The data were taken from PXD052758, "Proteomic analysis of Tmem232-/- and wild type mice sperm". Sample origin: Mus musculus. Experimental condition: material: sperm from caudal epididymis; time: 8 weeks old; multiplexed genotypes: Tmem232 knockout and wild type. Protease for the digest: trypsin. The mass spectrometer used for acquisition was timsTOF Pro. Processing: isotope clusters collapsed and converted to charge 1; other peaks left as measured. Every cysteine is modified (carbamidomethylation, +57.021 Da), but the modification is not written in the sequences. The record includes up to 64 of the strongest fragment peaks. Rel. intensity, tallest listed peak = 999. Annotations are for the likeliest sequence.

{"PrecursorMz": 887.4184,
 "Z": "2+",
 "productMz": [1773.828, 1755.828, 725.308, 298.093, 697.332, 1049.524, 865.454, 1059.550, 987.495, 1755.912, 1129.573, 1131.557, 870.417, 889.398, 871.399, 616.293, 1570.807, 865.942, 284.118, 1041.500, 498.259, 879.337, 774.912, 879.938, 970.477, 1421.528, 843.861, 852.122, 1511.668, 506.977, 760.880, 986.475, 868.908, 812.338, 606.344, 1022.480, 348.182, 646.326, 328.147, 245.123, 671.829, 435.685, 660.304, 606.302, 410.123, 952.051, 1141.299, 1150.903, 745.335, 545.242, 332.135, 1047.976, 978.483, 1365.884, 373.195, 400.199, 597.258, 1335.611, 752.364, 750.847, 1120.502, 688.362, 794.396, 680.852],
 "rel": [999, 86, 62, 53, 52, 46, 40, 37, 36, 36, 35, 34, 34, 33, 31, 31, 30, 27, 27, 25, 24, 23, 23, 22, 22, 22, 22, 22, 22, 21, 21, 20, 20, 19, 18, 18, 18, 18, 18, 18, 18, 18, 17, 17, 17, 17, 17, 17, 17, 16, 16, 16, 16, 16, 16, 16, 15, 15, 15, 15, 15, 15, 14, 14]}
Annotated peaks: 298.093 is b2 | 725.308 is b6 | 752.364 is y6 | 865.454 is y7 | 1022.480 is b9 | 1049.524 is y9 | 1773.828 is parent
Plausible peptides:
  HCLGQEPSIFSQDQK (confidence 90%)
Precursor error: +4.0 ppm
Matched intensity: 48%
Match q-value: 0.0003
Protein match: Fibrous sheath-interacting protein 2 (Fsip2, A2ARZ3)
Taxon: Mus musculus
Observed mass: 1772.822 Da
Order not shown by the fragments: H1-C2, L3-E6, P7-S8, F10-K15